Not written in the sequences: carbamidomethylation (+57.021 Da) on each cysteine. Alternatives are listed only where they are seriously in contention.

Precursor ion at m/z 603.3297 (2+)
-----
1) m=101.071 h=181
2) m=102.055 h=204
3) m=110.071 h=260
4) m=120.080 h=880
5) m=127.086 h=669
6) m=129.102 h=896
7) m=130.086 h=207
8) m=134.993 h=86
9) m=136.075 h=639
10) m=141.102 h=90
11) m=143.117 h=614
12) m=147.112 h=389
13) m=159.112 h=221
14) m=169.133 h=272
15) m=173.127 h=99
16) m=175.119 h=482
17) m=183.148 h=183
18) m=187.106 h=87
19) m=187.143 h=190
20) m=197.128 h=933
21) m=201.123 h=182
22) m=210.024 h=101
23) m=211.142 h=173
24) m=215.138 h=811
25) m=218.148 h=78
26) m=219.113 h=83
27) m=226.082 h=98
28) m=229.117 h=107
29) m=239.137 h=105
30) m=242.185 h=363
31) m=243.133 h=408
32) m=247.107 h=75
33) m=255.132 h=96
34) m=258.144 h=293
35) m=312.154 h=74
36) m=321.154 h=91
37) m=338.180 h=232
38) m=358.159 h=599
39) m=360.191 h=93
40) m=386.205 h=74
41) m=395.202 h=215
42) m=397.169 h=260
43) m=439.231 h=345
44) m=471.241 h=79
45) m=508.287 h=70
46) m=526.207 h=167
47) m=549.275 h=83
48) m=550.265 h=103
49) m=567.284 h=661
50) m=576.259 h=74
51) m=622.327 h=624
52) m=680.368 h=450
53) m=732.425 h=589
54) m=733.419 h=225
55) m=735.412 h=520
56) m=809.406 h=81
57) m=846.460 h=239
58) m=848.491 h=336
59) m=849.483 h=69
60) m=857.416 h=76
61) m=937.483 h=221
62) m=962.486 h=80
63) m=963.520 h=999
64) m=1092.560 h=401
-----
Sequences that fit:
  IEDLINIGYR | very high
Calculated mass: 1204.6452 Da; Explained intensity: 36%; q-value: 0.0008; Protein: Probable histidine ammonia-lyase (hal, Q54JI7); Protein positions: 17-26; Organism: Dictyostelium discoideum
Interpreted peaks:
102.055	imm. E
136.075	imm. Y
175.119	y1
215.138	a2
243.133	b2
321.154	y2-NH3
338.180	y2
358.159	b3
395.202	y3
471.241	b4
508.287	y4
622.327	y5
735.412	y6
848.491	y7
963.520	y8
1092.560	y9

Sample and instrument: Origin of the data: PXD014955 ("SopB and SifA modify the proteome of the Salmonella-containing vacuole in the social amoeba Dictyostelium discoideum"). Species listed for the study: Dictyostelium discoideum and Salmonella enterica subsp. enterica serovar Typhimurium str. 14028S. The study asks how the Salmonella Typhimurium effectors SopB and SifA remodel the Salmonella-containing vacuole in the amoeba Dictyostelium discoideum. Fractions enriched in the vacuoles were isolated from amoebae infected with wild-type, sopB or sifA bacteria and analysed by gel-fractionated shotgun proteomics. Experimental condition: fraction: gel slice 5. Proteins were proteolysed with trypsin. MS instrument: Q Exactive | fragmentation: HCD.